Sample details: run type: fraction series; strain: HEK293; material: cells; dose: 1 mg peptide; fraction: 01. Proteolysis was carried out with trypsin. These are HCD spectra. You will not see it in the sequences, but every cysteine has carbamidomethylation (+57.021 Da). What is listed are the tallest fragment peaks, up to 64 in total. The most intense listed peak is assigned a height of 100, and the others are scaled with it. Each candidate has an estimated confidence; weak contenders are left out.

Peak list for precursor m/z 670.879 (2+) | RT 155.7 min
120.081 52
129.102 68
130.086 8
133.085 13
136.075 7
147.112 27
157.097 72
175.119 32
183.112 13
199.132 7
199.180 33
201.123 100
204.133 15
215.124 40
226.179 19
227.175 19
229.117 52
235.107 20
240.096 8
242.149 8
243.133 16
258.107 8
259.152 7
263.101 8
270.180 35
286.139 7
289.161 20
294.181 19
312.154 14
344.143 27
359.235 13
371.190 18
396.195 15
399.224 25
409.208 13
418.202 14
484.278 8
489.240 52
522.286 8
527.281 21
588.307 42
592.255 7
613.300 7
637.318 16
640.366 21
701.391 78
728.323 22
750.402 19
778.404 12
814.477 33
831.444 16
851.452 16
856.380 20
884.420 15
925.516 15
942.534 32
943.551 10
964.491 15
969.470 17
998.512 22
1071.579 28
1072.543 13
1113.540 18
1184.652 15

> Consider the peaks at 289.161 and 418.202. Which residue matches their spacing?
The peaks are 129.041 apart, matching glutamate (E) with residue mass 129.043.

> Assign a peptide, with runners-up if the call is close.
1. [+43.0058]-LLEQILVAENR (99%)

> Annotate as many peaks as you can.
701.39 (y6); 157.10 (b1); 129.10 (a1); 489.24 (y4); 588.31 (y5); 270.18 (b2); 814.48 (y7); 199.18 (internal-IL-CO); 942.53 (y8); 175.12 (y1); 1071.58 (y9); 399.22 (b3); 527.28 (b4); 640.37 (b5); 289.16 (y2); 227.18 (internal-IL); 371.19 (internal-LEQ); 243.13 (internal-LE); 1184.65 (y10); 925.52 (y8-NH3); 418.20 (y3); 242.15 (internal-QI); 484.28 (internal-LEQI); 258.11 (internal-EQ); 240.10 (internal-EQ-H2O)

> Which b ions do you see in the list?
b1, b2, b3, b4 and b5.